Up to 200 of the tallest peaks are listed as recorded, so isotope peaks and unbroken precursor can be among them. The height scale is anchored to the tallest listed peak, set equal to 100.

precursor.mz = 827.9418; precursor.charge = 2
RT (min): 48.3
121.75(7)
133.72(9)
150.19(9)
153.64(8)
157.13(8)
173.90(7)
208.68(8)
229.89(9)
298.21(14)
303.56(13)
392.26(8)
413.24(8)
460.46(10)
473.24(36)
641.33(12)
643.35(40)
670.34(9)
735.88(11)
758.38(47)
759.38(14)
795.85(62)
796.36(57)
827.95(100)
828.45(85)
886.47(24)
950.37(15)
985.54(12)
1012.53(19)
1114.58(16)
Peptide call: ALIDQEVKN[+0.9840]GIPSNR
Confidence in the match: 99%
Modified residues: deamidation on N9
Chemical formula: C70H119N21O25
Theoretical neutral mass: 1653.8686 Da
Share of listed intensity explained: 38%
Cleavages seen: 9 of 14
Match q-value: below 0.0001
Protein's organism: Bos taurus
Measured neutral mass: 1653.869 Da
Order taken from the database: A1-L2, G10-I11, P12-R15
Peak annotations: 473.24 y4 | 643.35 y6 | 758.38 y7 | 886.47 y8 | 985.54 y9 | 1114.58 y10 | 735.88 y13^2 | 298.21 b3 | 413.24 b4 | 670.34 b6 | 1012.53 b9 | 157.13 a2 | 759.38 y7 M+1

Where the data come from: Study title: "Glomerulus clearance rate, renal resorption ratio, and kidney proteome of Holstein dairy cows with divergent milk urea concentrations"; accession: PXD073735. Sample organism: Bos taurus. The study asks why Holstein dairy cows with high milk urea concentrations have lower renal clearance of urea, uric acid and creatinine. It compares renal clearance and the kidney cortex and medulla proteome of 9 high-milk-urea cows with 9 low-milk-urea cows kept on the same diet. Digestion was done with trypsin. The measurements were made on Q Exactive HF.